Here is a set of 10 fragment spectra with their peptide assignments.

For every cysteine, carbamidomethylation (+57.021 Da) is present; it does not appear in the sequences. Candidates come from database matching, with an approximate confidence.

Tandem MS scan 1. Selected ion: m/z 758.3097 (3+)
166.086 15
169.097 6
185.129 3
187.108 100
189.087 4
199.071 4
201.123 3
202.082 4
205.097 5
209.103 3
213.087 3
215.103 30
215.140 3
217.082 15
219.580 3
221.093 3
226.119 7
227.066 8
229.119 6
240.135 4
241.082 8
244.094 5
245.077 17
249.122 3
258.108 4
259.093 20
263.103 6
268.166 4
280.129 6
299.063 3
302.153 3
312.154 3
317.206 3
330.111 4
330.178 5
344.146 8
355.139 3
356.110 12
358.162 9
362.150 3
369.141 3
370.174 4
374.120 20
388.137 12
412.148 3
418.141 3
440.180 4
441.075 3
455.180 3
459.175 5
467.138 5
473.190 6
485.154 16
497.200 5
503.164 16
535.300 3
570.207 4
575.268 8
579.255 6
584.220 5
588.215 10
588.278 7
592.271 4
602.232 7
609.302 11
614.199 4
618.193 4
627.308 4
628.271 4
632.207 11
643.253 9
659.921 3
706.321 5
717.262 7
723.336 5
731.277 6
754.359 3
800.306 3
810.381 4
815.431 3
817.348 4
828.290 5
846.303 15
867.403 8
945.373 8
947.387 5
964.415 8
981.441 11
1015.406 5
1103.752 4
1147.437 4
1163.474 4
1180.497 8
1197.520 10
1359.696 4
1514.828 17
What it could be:
* DVEDEEEVMSENGSNKSNNF, very high, 99%
Modifications: none | Molecular formula: C90H137N25O42S | Theoretical neutral mass: 2271.9074 Da
Matched peaks: 166.086 y1 | 280.129 y2 | 609.302 y5 | 723.336 y6 | 810.381 y7 | 867.403 y8 | 981.441 y9 | 1197.520 y11 | 215.103 b2 | 344.146 b3 | 459.175 b4 | 588.215 b5 | 717.262 b6 | 846.303 b7 | 945.373 b8 | 263.103 y2-NH3 | 592.271 y5-NH3 | 706.321 y6-NH3 | 964.415 y9-NH3 | 1180.497 y11-NH3 | 570.207 b5-H2O | 828.290 b7-H2O | 187.108 a2 | 189.087 internal SE-CO | 199.071 internal SE-H2O | 201.123 internal VE-CO | 202.082 internal SN | 217.082 internal SE | 227.066 internal ED-H2O | 229.119 internal VE | 241.082 internal EE-H2O | 244.094 internal EN | 245.077 internal ED | 259.093 internal EE | 330.178 internal SNK | 356.110 internal EDE-H2O | 358.162 internal EEV | 374.120 internal EDE | 388.137 internal EEE | 473.190 internal VEDE | 503.164 internal EDEE

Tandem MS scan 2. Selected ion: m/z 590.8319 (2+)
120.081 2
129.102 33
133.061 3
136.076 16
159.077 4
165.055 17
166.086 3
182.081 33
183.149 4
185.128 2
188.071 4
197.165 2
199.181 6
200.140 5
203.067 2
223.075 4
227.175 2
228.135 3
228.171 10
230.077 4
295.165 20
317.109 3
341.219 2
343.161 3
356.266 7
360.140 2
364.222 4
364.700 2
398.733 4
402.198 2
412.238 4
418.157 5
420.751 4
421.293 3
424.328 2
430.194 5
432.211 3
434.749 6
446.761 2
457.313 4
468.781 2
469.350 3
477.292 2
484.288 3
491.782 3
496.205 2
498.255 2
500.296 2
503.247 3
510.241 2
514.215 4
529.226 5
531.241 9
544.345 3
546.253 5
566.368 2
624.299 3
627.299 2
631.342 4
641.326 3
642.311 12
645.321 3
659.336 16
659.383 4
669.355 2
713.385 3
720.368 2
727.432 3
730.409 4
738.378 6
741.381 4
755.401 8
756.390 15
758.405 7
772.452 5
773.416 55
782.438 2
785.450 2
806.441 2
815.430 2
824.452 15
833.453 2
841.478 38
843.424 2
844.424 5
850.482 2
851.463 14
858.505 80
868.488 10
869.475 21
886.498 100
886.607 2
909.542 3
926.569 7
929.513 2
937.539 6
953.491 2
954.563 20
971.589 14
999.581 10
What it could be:
* KVKTSDNLLY, very high, 99%
Modifications: none | Molecular formula: C53H89N13O17 | Theoretical neutral mass: 1179.6499 Da
Matched peaks: 182.081 y1 | 295.165 y2 | 953.491 y8 | 228.171 b2 | 356.266 b3 | 457.313 b4 | 544.345 b5 | 773.416 b7 | 886.498 b8 | 999.581 b9 | 500.296 b9 2+ | 755.401 b7-H2O | 756.390 b7-NH3 | 868.488 b8-H2O | 869.475 b8-NH3 | 434.749 b8-H2O 2+ | 491.782 b9-NH3 2+ | 858.505 a8 | 971.589 a9 | 199.181 internal LL-CO | 200.140 internal NL-CO | 203.067 internal SD | 227.175 internal LL | 228.135 internal NL | 230.077 internal DN | 317.109 internal SDN | 341.219 internal NLL | 343.161 internal DNL | 418.157 internal TSDN | 430.194 internal SDNL | 432.211 internal KTSD | 136.076 Y immonium

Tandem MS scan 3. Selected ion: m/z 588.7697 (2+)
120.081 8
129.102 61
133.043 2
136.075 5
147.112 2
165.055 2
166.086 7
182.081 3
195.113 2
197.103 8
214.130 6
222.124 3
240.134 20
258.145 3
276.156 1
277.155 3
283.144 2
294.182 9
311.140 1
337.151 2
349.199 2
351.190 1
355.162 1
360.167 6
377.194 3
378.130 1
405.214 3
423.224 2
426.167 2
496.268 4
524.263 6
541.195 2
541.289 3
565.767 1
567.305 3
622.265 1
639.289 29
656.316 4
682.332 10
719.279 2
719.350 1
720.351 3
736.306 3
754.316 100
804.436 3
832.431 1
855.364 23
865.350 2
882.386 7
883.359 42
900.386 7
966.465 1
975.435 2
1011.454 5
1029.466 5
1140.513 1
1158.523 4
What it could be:
* GRYFDDEKF, very high, 99%
Modifications: none | Molecular formula: C54H73N13O17 | Theoretical neutral mass: 1175.5247 Da
Matched peaks: 166.086 y1 | 294.182 y2 | 423.224 y3 | 214.130 b2 | 377.194 b3 | 524.263 b4 | 639.289 b5 | 754.316 b6 | 883.359 b7 | 1011.454 b8 | 277.155 y2-NH3 | 405.214 y3-H2O | 197.103 b2-NH3 | 360.167 b3-NH3 | 622.265 b5-NH3 | 311.140 b5-H2O 2+ | 736.306 b6-H2O | 865.350 b7-H2O | 349.199 a3 | 496.268 a4 | 855.364 a7 | 240.134 internal EK-H2O | 258.145 internal EK | 378.130 internal FDD | 426.167 internal YFD | 541.195 internal YFDD | 120.081 F immonium | 136.075 Y immonium

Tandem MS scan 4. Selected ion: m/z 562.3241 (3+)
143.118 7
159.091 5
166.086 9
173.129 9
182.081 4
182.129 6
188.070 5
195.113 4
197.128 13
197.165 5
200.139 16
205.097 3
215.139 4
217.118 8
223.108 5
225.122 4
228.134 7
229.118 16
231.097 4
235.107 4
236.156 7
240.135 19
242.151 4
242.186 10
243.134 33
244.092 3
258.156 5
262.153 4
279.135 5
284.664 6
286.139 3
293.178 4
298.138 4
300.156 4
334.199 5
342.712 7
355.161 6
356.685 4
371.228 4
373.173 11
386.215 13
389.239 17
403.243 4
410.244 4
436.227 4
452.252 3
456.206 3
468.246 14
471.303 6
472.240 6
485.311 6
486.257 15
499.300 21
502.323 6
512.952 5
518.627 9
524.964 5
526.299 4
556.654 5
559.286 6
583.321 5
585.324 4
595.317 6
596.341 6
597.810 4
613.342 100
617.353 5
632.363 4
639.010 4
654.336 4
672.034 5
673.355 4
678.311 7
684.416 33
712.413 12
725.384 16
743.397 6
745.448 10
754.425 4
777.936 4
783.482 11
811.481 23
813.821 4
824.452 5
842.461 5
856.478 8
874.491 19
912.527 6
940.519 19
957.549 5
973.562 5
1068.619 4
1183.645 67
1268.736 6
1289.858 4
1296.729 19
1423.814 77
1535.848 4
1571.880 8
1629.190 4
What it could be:
* TRQINVVEKDIKEL, very high, 99%
Modifications: none | Molecular formula: C73H129N21O24 | Theoretical neutral mass: 1683.9519 Da
Matched peaks: 389.239 y3 | 502.323 y4 | 617.353 y5 | 745.448 y6 | 874.491 y7 | 973.562 y8 | 258.156 b2 | 386.215 b3 | 499.300 b4 | 613.342 b5 | 712.413 b6 | 811.481 b7 | 940.519 b8 | 1068.619 b9 | 1183.645 b10 | 1296.729 b11 | 243.134 y2-H2O | 371.228 y3-H2O | 856.478 y7-H2O | 585.324 y10-NH3 2+ | 526.299 b9-NH3 2+ | 583.321 b10-H2O 2+ | 1535.848 b13-H2O | 471.303 a4 | 684.416 a6 | 783.482 a7 | 912.527 a8 | 1268.736 a11 | 556.654 prec-NH3 3+ | 200.139 internal IN-CO | 228.134 internal IN | 229.118 internal VE | 242.151 internal QI | 242.186 internal IK | 355.161 internal EKD-H2O | 373.173 internal EKD | 472.240 internal VEKD | 485.311 internal KDIK | 486.257 internal EKDI

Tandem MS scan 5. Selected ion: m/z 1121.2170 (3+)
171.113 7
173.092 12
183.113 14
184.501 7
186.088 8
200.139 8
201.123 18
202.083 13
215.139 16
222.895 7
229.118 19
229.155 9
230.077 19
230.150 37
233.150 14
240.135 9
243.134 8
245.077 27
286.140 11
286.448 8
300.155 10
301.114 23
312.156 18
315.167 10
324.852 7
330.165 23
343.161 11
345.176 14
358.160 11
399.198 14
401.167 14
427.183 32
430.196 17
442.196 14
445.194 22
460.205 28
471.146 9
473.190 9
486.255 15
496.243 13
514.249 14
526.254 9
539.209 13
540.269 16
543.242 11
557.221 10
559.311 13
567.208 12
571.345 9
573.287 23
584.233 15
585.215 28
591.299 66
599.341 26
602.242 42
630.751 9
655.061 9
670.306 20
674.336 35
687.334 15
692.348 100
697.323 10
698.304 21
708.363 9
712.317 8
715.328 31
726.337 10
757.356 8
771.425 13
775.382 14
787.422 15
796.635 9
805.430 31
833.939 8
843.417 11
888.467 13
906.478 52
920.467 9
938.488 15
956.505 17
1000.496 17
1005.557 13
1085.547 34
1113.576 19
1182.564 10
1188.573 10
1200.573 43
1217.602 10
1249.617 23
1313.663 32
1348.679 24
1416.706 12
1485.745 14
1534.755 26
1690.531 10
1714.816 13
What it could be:
* GDDSNLIKIEDITANDLGEVDEVTITKDDTL, very high, 99%
Modifications: none | Molecular formula: C141H233N35O59 | Theoretical neutral mass: 3360.6308 Da
Matched peaks: 233.150 y2 | 591.299 y5 | 692.348 y6 | 805.430 y7 | 906.478 y8 | 1005.557 y9 | 1249.617 y11 | 1348.679 y12 | 1534.755 y14 | 602.242 b6 | 715.328 b7 | 843.417 b8 | 956.505 b9 | 1085.547 b10 | 1200.573 b11 | 1313.663 b12 | 1485.745 b14 | 1714.816 b16 | 215.139 y2-H2O | 330.165 y3-H2O | 445.194 y4-H2O | 573.287 y5-H2O | 674.336 y6-H2O | 787.422 y7-H2O | 888.467 y8-H2O | 471.146 b5-H2O | 584.233 b6-H2O | 585.215 b6-NH3 | 697.323 b7-H2O | 698.304 b7-NH3 | 938.488 b9-H2O | 1182.564 b11-H2O | 687.334 a7 | 171.113 internal LG | 173.092 internal TA | 183.113 internal VT-H2O | 186.088 internal AN | 201.123 internal VT | 202.083 internal SN | 229.118 internal DI | 230.077 internal ND | 230.150 internal TK | 243.134 internal IE | 245.077 internal ED | 286.140 internal DLG | 300.155 internal LGE | 301.114 internal AND | 315.167 internal SNL | 343.161 internal NDL | 345.176 internal TKD | 358.160 internal IED | 401.167 internal GEVD | 430.196 internal DSNL | 460.205 internal TKDD | 473.190 internal EVDE | 486.255 internal KIED

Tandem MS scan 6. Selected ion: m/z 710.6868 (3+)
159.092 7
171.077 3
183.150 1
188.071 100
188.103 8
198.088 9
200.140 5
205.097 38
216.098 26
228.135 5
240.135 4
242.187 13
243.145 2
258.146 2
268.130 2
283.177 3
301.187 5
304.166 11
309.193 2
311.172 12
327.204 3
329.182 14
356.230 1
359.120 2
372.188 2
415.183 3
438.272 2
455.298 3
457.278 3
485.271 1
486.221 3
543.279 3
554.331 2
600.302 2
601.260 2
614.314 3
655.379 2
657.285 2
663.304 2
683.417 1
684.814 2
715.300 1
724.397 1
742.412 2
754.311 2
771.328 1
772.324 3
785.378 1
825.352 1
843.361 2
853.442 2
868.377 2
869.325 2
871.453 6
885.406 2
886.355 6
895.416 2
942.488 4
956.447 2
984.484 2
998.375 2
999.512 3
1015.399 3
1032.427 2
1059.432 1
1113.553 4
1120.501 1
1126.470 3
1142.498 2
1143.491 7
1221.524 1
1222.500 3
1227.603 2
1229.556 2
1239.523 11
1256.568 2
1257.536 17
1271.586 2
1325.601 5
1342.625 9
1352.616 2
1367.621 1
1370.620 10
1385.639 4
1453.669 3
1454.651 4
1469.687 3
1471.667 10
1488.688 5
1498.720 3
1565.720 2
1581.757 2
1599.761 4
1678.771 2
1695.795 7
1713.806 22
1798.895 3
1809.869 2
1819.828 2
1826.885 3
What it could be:
* NTLKPTSEAGNNDEKNIVW, very high, 99%
Modifications: none | Molecular formula: C91H144N26O33 | Theoretical neutral mass: 2129.0389 Da
Matched peaks: 205.097 y1 | 304.166 y2 | 216.098 b2 | 329.182 b3 | 457.278 b4 | 554.331 b5 | 655.379 b6 | 742.412 b7 | 871.453 b8 | 942.488 b9 | 999.512 b10 | 1113.553 b11 | 1227.603 b12 | 1342.625 b13 | 1471.667 b14 | 1599.761 b15 | 1713.806 b16 | 1826.885 b17 | 198.088 b2-H2O | 311.172 b3-H2O | 724.397 b7-H2O | 853.442 b8-H2O | 1325.601 b13-NH3 | 663.304 b13-NH3 2+ | 1453.669 b14-H2O | 1454.651 b14-NH3 | 1581.757 b15-H2O | 1695.795 b16-H2O | 1809.869 b17-NH3 | 188.103 a2 | 301.187 a3 | 1798.895 a17 | 200.140 internal NI-CO | 228.135 internal NI | 240.135 internal EK-H2O | 242.187 internal LK | 243.145 internal KN | 258.146 internal EK | 309.193 internal KPT-H2O | 327.204 internal KPT | 356.230 internal KNI | 359.120 internal NDE | 372.188 internal EKN | 415.183 internal PTSE | 455.298 internal KNIV | 485.271 internal EKNI | 486.221 internal PTSEA | 159.092 W immonium

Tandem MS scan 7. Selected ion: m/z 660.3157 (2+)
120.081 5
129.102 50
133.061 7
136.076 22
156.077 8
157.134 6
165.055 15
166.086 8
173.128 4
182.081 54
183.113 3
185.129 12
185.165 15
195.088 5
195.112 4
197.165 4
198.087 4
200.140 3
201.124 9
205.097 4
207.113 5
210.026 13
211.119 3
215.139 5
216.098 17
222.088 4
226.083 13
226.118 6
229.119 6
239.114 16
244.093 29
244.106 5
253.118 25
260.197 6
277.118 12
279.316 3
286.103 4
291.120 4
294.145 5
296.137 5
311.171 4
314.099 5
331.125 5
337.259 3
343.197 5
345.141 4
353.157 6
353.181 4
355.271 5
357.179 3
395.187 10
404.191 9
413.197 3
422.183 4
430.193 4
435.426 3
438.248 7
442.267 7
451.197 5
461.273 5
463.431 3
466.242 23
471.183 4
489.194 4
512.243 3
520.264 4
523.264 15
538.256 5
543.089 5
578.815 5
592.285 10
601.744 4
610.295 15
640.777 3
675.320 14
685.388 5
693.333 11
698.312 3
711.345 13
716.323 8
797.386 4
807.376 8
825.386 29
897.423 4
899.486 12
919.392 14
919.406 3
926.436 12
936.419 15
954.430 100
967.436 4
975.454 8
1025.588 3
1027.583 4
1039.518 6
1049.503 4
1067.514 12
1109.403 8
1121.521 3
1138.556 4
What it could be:
* THGGLGSTNELAY, very high, 99%
Modifications: none | Molecular formula: C56H86N16O21 | Theoretical neutral mass: 1318.6153 Da
Matched peaks: 182.081 y1 | 253.118 y2 | 239.114 b2 | 296.137 b3 | 353.157 b4 | 466.242 b5 | 523.264 b6 | 610.295 b7 | 711.345 b8 | 825.386 b9 | 413.197 b9 2+ | 954.430 b10 | 1067.514 b11 | 1138.556 b12 | 592.285 b7-H2O | 693.333 b8-H2O | 807.376 b9-H2O | 404.191 b9-H2O 2+ | 936.419 b10-H2O | 1049.503 b11-H2O | 1121.521 b12-NH3 | 211.119 a2 | 438.248 a5 | 926.436 a10 | 1039.518 a11 | 157.134 internal LA-CO | 185.129 internal LA | 195.088 internal HG | 198.087 internal TN-H2O | 216.098 internal TN | 226.083 internal NE-H2O | 244.093 internal NE | 345.141 internal TNE | 357.179 internal NEL | 136.076 Y immonium

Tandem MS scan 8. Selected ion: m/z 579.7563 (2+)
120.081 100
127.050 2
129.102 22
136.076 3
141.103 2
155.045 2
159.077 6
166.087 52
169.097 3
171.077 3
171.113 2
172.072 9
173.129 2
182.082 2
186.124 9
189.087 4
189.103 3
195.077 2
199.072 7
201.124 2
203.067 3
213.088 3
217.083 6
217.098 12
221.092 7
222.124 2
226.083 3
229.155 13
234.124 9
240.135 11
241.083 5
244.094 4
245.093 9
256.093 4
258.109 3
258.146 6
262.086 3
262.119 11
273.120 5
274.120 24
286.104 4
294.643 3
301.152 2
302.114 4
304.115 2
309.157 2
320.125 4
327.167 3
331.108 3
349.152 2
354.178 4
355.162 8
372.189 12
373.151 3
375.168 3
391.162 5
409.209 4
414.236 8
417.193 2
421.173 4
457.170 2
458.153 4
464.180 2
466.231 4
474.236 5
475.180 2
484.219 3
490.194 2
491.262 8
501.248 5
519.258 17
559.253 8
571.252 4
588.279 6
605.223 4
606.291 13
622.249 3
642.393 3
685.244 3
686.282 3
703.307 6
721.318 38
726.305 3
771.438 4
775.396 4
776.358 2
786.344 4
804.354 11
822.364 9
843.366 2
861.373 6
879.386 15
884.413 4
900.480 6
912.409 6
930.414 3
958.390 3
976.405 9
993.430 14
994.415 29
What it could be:
* KENFSDTGNF, very high, 99%
Modifications: none | Molecular formula: C50H71N13O19 | Theoretical neutral mass: 1157.4989 Da
Matched peaks: 166.087 y1 | 258.146 b2 | 372.189 b3 | 519.258 b4 | 606.291 b5 | 721.318 b6 | 822.364 b7 | 879.386 b8 | 993.430 b9 | 262.119 y2-H2O | 320.125 y3-NH3 | 421.173 y4-NH3 | 622.249 y6-H2O | 240.135 b2-H2O | 354.178 b3-H2O | 355.162 b3-NH3 | 501.248 b4-H2O | 588.279 b5-H2O | 294.643 b5-H2O 2+ | 703.307 b6-H2O | 804.354 b7-H2O | 861.373 b8-H2O | 976.405 b9-NH3 | 491.262 a4 | 159.077 internal TG | 172.072 internal GN | 189.087 internal DT-CO | 199.072 internal DT-H2O | 203.067 internal SD | 217.083 internal DT | 226.083 internal EN-H2O | 244.094 internal EN | 273.120 internal TGN | 286.104 internal SDT-H2O | 304.115 internal SDT | 349.152 internal NFS | 373.151 internal ENF-H2O | 391.162 internal ENF | 464.180 internal NFSD | 120.081 F immonium

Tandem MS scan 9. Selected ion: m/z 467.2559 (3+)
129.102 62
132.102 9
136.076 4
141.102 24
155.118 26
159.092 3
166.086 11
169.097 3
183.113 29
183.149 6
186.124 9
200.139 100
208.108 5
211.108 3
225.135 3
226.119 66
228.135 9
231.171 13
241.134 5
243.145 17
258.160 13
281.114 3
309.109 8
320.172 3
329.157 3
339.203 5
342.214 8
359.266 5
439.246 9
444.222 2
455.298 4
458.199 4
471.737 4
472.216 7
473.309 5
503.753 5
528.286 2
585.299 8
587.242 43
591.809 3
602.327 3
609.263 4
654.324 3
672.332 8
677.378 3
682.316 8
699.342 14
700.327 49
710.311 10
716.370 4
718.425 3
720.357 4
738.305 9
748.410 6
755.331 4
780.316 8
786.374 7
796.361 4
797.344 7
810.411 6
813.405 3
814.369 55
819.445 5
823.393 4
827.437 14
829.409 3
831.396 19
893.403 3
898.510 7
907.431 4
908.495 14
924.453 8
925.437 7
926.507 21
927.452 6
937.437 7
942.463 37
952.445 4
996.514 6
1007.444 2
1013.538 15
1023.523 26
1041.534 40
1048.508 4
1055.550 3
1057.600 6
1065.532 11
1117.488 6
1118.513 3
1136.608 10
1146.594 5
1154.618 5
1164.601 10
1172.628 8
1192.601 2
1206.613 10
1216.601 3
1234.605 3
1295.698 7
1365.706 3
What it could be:
* NIDGREEINKVL, very high, 99%
Modifications: none | Molecular formula: C59H102N18O21 | Theoretical neutral mass: 1398.7467 Da
Matched peaks: 132.102 y1 | 231.171 y2 | 359.266 y3 | 473.309 y4 | 1057.600 y9 | 1172.628 y10 | 228.135 b2 | 814.369 b7 | 927.452 b8 | 585.299 b10 2+ | 455.298 y4-H2O | 1154.618 y10-H2O | 211.108 b2-NH3 | 796.361 b7-H2O | 797.344 b7-NH3 | 200.139 a2 | 786.374 a7 | 329.157 internal DGR | 342.214 internal NKV | 458.199 internal DGRE | 472.216 internal GREE

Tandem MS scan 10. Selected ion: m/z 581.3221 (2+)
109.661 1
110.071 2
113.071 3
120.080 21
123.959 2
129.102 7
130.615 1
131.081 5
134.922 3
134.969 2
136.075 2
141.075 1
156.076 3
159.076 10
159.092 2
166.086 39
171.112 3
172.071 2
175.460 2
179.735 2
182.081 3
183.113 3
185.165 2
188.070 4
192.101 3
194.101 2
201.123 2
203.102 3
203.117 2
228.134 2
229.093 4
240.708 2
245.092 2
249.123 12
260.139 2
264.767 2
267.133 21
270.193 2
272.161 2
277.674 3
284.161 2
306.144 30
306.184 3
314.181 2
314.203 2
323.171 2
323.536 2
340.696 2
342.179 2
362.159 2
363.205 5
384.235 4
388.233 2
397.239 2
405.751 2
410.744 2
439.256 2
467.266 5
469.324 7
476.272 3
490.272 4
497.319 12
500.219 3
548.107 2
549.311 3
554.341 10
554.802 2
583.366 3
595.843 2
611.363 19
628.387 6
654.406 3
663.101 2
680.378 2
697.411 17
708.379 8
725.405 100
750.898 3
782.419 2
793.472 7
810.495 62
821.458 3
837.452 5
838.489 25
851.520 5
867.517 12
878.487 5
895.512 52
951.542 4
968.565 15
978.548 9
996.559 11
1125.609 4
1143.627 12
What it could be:
* RLGGLGGNLGTF, very high, 99%
Modifications: none | Molecular formula: C51H84N16O15 | Theoretical neutral mass: 1160.6302 Da
Matched peaks: 166.086 y1 | 267.133 y2 | 270.193 b2 | 384.235 b4 | 497.319 b5 | 554.341 b6 | 277.674 b6 2+ | 611.363 b7 | 306.184 b7 2+ | 725.405 b8 | 363.205 b8 2+ | 838.489 b9 | 895.512 b10 | 996.559 b11 | 249.123 y2-H2O | 306.144 y3-H2O | 708.379 b8-NH3 | 821.458 b9-NH3 | 410.744 b9-H2O 2+ | 878.487 b10-NH3 | 439.256 b10-H2O 2+ | 978.548 b11-H2O | 490.272 b11-NH3 2+ | 469.324 a5 | 583.366 a7 | 697.411 a8 | 810.495 a9 | 867.517 a10 | 968.565 a11 | 131.081 internal GT-CO | 159.076 internal GT | 171.112 internal LG | 172.071 internal GN | 228.134 internal NL | 229.093 internal GGN | 272.161 internal LGT | 342.179 internal LGGN | 120.080 F immonium

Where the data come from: The sample is from Caenorhabditis elegans. Enzymatic digestion was performed using chymotrypsin.